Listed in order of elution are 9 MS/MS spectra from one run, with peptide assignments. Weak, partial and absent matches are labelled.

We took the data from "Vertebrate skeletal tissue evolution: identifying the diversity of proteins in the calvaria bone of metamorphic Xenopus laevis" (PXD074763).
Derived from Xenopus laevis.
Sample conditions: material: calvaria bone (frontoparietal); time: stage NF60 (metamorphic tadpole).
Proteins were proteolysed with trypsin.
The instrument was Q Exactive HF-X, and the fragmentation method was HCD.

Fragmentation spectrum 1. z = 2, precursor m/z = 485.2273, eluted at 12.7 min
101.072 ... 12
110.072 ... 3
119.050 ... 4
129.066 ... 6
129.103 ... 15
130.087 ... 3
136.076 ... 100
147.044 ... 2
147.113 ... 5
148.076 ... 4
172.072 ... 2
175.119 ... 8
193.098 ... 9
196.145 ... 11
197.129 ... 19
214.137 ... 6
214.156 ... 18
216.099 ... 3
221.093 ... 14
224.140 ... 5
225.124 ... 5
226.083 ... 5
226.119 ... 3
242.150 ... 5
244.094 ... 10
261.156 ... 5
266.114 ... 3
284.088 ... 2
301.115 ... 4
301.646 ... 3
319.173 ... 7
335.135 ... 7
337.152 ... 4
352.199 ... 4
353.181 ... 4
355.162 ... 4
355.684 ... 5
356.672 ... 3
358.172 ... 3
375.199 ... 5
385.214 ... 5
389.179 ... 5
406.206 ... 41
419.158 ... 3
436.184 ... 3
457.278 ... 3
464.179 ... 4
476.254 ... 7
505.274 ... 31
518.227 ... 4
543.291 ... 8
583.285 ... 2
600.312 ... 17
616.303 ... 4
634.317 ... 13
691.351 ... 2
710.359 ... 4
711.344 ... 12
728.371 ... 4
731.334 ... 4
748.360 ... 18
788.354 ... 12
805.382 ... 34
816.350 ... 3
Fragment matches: y1 (175.119), y3 (319.173), y4 (406.206), y5 (505.274), y6 (634.317), y7 (748.360), y8 (805.382), b2 (221.093), b3 (335.135), b4 (464.179), y4-NH3 (389.179), y6-H2O (616.303), y7-NH3 (731.334), y8-NH3 (788.354), a2 (193.098), a4 (436.184), internal-GN (172.072), internal-NE-CO (216.099), internal-NE-H2O (226.083), internal-NE (244.094), internal-GNE (301.115), immonium Y (136.076)
Peptide call: YGNEVSGSR with an M+1 precursor
Confidence: 0.99

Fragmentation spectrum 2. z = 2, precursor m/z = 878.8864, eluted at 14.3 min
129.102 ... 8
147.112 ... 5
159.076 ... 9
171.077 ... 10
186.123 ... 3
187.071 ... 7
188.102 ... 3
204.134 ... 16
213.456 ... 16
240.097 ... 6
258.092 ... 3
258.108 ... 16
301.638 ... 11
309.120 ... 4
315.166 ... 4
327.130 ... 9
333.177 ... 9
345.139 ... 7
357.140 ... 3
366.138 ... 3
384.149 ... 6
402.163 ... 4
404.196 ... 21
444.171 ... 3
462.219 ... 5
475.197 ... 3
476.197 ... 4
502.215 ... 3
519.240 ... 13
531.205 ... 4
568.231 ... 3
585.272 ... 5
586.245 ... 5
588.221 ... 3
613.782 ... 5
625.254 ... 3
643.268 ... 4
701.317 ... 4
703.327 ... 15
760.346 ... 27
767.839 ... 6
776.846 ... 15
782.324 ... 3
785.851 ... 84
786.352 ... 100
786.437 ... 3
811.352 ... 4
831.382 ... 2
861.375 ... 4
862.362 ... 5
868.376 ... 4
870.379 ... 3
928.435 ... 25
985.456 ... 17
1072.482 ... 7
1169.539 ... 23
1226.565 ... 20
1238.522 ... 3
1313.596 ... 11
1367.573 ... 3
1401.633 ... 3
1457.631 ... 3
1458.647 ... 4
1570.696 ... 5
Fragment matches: y1 (147.112), y2 (204.134), y3 (333.177), y4 (462.219), y5 (519.240), y7 (703.327), y8 (760.346), y9 (831.382), y10 (928.435), y11 (985.456), y12 (1072.482), y13 (1169.539), y13 2+ (585.272), y14 (1226.565), y14 2+ (613.782), y15 (1313.596), y17 (1457.631), y18 (1570.696), y18 2+ (785.851), b2 (187.071), b4 (357.140), b5 (444.171), b6 (531.205), b7 (588.221), b15 (1238.522), y1-H2O (129.102), y2-H2O (186.123), y3-H2O (315.166), y5-NH3 (502.215), y18-H2O 2+ (776.846), a2 (159.076), internal-P[Oxidation]G (171.077), internal-P[Oxidation]GS-H2O (240.097), internal-P[Oxidation]GS (258.108), internal-P[Oxidation]GSS (345.139), internal-P[Oxidation]GSSG (402.163), y18 2+ M+1 (786.352), y17 M+1 (1458.647)
Peptide call: GEP[Oxidation]GSSGPSGPAGPSGEEGK
Confidence: 0.90

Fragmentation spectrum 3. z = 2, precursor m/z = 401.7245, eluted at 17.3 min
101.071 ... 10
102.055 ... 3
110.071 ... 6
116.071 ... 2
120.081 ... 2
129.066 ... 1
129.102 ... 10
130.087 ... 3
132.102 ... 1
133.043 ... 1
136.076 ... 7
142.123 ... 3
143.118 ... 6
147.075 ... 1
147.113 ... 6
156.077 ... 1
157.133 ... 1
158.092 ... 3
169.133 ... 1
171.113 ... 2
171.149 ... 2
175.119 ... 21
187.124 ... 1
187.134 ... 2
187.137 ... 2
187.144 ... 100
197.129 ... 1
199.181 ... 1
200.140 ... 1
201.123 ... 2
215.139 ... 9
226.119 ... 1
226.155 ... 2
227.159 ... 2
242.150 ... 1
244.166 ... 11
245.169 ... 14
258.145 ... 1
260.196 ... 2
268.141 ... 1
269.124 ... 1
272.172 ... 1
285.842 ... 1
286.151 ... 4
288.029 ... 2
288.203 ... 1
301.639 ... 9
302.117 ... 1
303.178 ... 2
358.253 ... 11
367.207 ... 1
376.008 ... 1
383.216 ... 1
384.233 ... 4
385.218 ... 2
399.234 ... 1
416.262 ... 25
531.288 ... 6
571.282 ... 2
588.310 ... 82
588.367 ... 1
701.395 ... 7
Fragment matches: y1 (175.119), y2 (303.178), y3 (416.262), y4 (531.288), y5 (588.310), y6 (701.395), b2 (215.139), y1-NH3 (158.092), y2-NH3 (286.151), y3-NH3 (399.234), y5-NH3 (571.282), b2-H2O (197.129), a2 (187.144), a3 (244.166), internal-LG-CO (143.118), internal-LG (171.113), internal-IQ (242.150), immonium Q (101.071)
Peptide call: TLGDIQR
Confidence: 0.99

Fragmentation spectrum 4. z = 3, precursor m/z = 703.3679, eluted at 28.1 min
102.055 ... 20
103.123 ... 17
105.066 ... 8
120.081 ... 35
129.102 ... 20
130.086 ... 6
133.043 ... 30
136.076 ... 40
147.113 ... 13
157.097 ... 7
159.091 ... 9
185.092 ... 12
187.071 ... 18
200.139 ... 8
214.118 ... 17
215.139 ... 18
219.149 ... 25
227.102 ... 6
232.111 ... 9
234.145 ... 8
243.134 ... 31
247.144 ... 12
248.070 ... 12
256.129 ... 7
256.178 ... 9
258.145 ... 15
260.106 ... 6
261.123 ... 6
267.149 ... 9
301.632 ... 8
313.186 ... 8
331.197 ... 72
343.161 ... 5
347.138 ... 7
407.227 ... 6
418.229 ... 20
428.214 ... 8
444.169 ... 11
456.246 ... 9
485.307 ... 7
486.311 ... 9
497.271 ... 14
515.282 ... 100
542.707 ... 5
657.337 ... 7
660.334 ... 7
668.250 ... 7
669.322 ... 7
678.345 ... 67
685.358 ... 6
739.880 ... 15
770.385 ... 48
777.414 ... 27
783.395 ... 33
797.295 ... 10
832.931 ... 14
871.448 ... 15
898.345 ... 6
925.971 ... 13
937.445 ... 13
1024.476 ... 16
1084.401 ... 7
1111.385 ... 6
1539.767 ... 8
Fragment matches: y1 (147.113), y8 (871.448), y12 2+ (657.337), y14 (1539.767), y14 2+ (770.385), b2 (243.134), b4 (456.246), y1-H2O (129.102), y1-NH3 (130.086), y2-H2O (258.145), b7-H2O (777.414), a2 (215.139), immonium E (102.055)
Peptide call: IEVNIPEGQEKPEAAVQEK
Confidence: 0.90

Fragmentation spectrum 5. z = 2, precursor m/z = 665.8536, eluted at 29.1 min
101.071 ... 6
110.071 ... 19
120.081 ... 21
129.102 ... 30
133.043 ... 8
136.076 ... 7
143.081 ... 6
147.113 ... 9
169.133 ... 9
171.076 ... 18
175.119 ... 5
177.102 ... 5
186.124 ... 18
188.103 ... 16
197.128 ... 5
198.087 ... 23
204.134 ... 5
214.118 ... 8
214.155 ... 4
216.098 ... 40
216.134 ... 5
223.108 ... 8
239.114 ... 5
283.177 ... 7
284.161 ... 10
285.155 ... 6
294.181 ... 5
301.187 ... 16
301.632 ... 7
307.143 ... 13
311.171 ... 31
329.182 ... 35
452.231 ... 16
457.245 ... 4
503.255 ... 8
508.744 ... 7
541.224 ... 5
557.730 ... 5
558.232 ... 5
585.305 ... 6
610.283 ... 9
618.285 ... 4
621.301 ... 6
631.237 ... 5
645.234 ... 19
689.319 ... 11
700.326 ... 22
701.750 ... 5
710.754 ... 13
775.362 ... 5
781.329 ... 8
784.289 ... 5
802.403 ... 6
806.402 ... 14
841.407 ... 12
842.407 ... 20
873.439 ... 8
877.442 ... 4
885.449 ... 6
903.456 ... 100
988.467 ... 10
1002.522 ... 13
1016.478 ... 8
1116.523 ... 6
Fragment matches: y1 (147.113), y2 (204.134), y5 (610.283), y7 (806.402), y8 (903.456), y8 2+ (452.231), y9 (1002.522), b2 (216.098), b3 (329.182), y1-H2O (129.102), y2-H2O (186.124), b2-H2O (198.087), b3-H2O (311.171), a2 (188.103), a3 (301.187), internal-VP-CO (169.133), internal-VP (197.128), internal-VPP (294.181), internal-PPVY (457.245), internal-PPVYQ (585.305), internal-PPVYQN[Deamidated] (700.326), immonium Q (101.071), immonium Y (136.076)
Peptide call: NTIVPPVYQN[Deamidated]GK
Confidence: 0.95

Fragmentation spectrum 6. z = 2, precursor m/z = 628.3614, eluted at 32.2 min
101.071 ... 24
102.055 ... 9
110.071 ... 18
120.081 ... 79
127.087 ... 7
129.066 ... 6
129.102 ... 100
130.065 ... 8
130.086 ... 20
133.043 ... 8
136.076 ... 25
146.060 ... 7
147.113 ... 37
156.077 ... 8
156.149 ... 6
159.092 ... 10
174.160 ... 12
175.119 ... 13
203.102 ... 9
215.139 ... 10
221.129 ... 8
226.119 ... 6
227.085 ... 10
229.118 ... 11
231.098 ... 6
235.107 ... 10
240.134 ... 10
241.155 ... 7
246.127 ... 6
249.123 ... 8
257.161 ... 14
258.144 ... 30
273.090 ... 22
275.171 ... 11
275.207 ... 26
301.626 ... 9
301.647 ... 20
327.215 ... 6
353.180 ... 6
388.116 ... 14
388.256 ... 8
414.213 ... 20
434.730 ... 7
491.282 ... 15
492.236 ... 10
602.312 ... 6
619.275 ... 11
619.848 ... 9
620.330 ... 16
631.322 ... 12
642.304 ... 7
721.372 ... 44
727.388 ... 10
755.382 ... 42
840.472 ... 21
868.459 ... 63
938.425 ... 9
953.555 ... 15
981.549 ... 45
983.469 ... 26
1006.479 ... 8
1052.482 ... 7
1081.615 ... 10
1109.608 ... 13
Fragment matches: y1 (147.113), y2 (275.171), y3 (388.256), b6 (642.304), b7 (755.382), b8 (868.459), b9 (981.549), b9 2+ (491.282), b10 (1109.608), y1-H2O (129.102), y1-NH3 (130.086), y2-H2O (257.161), y2-NH3 (258.144), a7 (727.388), a8 (840.472), a9 (953.555), a10 (1081.615), parent-NH3 2+ (619.848), immonium Q (101.071), immonium Y (136.076)
Peptide call: YN[Ammonia-loss]GRPAIILQK
Confidence: 0.65

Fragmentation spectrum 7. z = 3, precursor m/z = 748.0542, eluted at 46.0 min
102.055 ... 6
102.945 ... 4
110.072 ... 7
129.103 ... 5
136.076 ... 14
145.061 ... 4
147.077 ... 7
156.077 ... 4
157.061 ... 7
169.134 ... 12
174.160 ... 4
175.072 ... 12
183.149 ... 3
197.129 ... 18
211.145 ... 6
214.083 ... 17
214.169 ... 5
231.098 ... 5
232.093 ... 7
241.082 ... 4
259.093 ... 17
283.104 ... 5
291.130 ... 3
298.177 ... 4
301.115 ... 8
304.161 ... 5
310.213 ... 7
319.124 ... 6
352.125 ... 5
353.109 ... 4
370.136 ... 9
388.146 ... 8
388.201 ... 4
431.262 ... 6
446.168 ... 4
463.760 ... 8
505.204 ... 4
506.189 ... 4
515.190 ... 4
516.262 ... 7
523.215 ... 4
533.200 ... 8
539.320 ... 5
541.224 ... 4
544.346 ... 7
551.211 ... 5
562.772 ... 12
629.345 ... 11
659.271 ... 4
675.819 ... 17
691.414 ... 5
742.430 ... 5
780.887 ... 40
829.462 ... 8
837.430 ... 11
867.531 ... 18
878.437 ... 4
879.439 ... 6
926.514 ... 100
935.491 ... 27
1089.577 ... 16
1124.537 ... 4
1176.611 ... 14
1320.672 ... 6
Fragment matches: y2 (304.161), y9 (1124.537), y9 2+ (562.772), y11 2+ (675.819), y13 2+ (780.887), y14 2+ (837.430), y16 2+ (935.491), b2 (259.093), b2-H2O (241.082), a1 (102.055), a2 (231.098), internal-IPV (310.213)
Peptide call: EEIPVLPIPEPPEPDREER with an M+1 precursor
Confidence: 0.90

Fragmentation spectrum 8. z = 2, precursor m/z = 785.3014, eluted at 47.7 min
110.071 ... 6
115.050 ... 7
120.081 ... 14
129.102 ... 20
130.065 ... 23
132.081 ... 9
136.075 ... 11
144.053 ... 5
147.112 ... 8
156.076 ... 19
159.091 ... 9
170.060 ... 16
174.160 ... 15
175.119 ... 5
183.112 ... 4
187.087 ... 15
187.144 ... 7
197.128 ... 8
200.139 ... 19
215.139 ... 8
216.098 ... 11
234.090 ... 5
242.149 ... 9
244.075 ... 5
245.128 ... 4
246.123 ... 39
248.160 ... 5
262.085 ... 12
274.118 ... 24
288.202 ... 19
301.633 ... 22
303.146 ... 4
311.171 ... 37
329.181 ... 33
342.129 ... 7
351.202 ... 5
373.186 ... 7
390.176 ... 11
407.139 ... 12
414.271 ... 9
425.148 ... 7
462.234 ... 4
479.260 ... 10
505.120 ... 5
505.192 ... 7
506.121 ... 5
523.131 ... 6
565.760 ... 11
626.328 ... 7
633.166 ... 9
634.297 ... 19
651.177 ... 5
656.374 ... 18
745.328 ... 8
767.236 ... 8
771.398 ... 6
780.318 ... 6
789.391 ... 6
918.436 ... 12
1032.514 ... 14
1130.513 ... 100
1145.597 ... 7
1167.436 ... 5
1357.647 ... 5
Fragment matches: y1 (156.076), y2 (303.146), y3 (390.176), y5 (634.297), y9 (1167.436), b2 (274.118), y6-H2O (745.328), a2 (246.123), immonium H (110.071), immonium F (120.081), immonium W (159.091)
Peptide call: SWEDC[Carbamidomethyl]EEPFSFH
Confidence: 0.90

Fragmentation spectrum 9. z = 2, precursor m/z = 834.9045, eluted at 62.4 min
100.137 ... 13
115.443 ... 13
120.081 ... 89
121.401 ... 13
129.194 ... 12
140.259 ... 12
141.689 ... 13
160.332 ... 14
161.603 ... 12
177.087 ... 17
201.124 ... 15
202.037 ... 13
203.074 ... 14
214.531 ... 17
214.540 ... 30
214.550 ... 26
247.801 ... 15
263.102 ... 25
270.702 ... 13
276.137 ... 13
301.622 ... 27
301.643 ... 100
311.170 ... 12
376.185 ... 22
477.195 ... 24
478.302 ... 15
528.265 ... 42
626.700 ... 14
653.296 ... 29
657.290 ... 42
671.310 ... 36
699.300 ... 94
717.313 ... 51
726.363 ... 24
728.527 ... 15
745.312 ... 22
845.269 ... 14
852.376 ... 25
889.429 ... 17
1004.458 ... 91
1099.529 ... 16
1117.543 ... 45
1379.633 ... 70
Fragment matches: y2 (177.087), b5 (528.265), b7 (726.363), b8 (889.429), b9 (1004.458), b10 (1117.543), b12 (1379.633), b10-H2O (1099.529), internal-DLF (376.185), internal-PTYD (477.195), immonium F (120.081)
Peptide call: LPSTEPTYDLFDLAS
Confidence: 0.98